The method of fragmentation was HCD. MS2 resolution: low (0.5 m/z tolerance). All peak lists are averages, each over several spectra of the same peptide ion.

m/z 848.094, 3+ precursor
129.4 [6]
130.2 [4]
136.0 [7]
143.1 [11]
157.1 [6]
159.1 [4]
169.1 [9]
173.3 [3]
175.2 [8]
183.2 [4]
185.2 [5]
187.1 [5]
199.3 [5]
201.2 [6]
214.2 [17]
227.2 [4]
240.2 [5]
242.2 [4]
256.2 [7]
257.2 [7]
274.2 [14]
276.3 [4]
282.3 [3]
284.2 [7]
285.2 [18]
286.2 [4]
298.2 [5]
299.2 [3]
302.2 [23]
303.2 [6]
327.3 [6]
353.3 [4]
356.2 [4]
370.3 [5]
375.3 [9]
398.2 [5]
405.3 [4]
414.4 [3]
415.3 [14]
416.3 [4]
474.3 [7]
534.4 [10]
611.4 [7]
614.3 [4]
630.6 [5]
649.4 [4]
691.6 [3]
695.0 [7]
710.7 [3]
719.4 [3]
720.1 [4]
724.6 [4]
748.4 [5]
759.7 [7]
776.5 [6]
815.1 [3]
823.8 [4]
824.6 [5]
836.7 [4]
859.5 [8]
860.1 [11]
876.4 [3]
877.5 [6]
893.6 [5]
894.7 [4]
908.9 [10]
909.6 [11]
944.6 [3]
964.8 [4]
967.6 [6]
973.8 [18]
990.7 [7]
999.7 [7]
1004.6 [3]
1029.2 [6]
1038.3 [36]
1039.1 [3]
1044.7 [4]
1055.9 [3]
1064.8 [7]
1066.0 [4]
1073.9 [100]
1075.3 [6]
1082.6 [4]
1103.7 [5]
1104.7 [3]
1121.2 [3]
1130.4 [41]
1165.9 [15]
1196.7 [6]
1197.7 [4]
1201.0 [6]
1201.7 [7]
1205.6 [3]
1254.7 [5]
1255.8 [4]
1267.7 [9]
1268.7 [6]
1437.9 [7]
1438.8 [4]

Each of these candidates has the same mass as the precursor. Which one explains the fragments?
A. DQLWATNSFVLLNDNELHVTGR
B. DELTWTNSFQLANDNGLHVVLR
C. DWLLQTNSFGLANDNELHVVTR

DWLLQTNSFGLANDNELHVVTR, listed as C. Totals of matched b and y ions: 6 for A, 4 for B and 18 for C.

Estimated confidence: 98%
Peak annotations: immonium W (159.1) | y1 (175.2) | a2 (274.2) | y2 (276.3) | b2-18 (284.2) | b2 (302.2) | y3 (375.3) | b3 (415.3) | b3 M+1 (416.3) | y4 (474.3) | y5 (611.4) | y6 (724.6) | y16(2+) (893.6) | y8 (967.6) | y9 (1082.6) | y20(2+) (1121.2) | y10 (1196.7) | y10 M+1 (1197.7) | y11 (1267.7) | y11 M+1 (1268.7) | y13 (1437.9) | y13 M+1 (1438.8)